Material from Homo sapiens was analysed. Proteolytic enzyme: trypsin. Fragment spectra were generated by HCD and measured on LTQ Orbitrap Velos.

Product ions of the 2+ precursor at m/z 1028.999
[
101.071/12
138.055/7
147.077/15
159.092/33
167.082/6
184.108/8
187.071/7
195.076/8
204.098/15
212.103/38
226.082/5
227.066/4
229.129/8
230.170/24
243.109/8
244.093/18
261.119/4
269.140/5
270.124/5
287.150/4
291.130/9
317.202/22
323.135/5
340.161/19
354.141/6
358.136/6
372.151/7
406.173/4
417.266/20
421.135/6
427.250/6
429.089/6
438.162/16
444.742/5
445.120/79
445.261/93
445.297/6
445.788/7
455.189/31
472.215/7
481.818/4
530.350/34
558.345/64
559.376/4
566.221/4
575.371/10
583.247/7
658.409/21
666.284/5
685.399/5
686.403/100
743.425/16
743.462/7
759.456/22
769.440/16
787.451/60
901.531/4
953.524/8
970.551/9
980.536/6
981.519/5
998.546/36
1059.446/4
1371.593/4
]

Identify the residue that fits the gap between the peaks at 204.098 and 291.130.
The difference is 87.032, which corresponds to serine (S), residue mass 87.032.

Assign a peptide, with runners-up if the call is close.
1. (tmt)-SQIQTPNPNQDQWSGQ 99%

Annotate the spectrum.
- 147.077: y1
- 204.098: y2
- 291.130: y3
- 1059.446: y9
- 1371.593: y12
- 317.202: b1
- 445.261: b2
- 558.345: b3
- 686.403: b4
- 787.451: b5
- 998.546: b7
- 187.071: y2-NH3
- 427.250: b2-H2O
- 769.440: b5-H2O
- 980.536: b7-H2O
- 981.519: b7-NH3
- 417.266: a2
- 530.350: a3
- 658.409: a4
- 759.456: a5
- 970.551: a7
- 184.108: internal-PN-CO
- 212.103: internal-PN
- 243.109: internal-NQ
- 244.093: internal-QD
- 340.161: internal-PNQ
- 358.136: internal-NQD
- 372.151: internal-QDQ
- 455.189: internal-PNQD
- 583.247: internal-PNQDQ
- 666.284: internal-PNPNQD
- 101.071: imm Q
- 159.092: imm W
- 230.170: whole tag

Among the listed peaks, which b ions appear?
b1, b2, b3, b4, b5 and b7.

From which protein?
Semenogelin-2 (SEMG2, Q02383), residues 506 to 521.

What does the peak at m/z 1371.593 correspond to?
m/z 1371.593 corresponds to y12, i.e. the last 12 residues (TPNPNQDQWSGQ), charge 1+.

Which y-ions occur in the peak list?
y1, y2, y3, y9 and y12.